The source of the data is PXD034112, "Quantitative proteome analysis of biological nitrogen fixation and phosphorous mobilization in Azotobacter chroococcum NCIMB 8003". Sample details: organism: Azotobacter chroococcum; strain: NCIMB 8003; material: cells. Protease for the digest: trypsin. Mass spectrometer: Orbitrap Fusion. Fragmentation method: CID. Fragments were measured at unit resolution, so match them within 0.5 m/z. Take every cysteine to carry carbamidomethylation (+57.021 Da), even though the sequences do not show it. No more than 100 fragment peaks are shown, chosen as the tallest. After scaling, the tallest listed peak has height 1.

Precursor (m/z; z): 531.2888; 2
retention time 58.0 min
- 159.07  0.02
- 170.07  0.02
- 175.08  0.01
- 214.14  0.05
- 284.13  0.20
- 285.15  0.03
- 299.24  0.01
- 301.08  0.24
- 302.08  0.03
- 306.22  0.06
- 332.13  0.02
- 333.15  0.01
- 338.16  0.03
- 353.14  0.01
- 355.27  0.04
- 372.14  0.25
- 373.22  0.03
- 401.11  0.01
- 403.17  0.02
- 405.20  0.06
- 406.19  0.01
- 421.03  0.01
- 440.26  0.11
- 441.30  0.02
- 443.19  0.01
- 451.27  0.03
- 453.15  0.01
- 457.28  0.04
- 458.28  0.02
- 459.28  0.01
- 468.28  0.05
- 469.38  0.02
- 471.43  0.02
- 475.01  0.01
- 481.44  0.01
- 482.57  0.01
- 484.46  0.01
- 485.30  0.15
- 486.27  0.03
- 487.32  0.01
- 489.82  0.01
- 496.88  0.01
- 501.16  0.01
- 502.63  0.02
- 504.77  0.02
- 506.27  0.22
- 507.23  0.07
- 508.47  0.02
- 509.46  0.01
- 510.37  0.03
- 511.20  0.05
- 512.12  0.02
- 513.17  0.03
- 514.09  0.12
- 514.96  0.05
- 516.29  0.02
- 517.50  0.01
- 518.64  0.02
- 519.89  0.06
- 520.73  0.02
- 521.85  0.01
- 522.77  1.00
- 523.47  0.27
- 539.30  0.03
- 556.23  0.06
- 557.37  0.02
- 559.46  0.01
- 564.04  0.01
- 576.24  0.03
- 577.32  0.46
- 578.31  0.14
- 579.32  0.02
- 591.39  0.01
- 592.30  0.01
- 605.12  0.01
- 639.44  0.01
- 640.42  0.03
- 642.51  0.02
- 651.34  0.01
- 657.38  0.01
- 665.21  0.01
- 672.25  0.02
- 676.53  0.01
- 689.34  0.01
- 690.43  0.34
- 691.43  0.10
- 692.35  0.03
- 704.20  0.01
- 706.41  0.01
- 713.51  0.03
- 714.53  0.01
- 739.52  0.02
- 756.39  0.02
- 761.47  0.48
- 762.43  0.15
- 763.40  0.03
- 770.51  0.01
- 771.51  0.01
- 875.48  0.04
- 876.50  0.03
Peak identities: 522.77 (prec-H2O(2+)), 761.47 (y7), 577.32 (y5), 690.43 (y6), 372.14 (b3), 301.08 (b2), 506.27 (y4), 284.13 (b2-NH3), 762.43 (y7 iso1), 485.30 (b4), 578.31 (y5 iso1), 691.43 (y6 iso1), 507.23 (y4 iso1), 405.20 (y3), 556.23 (b5), 306.22 (y2), 468.28 (b4-NH3), 355.27 (b3-NH3), 457.28 (a4), 875.48 (y8), 373.22 (b3 iso1), 539.30 (b5-NH3), 486.27 (b4 iso1), 469.38 (b4-NH3 iso1), 557.37 (b5 iso1), 406.19 (y3 iso1)
Proposed sequence: WNALATVMR
Confidence: 99%
Not ruled out: nothing close
Molecular formula: C47H76N14O12S
Monoisotopic mass: 1060.5488 Da
Intensity explained: 70%
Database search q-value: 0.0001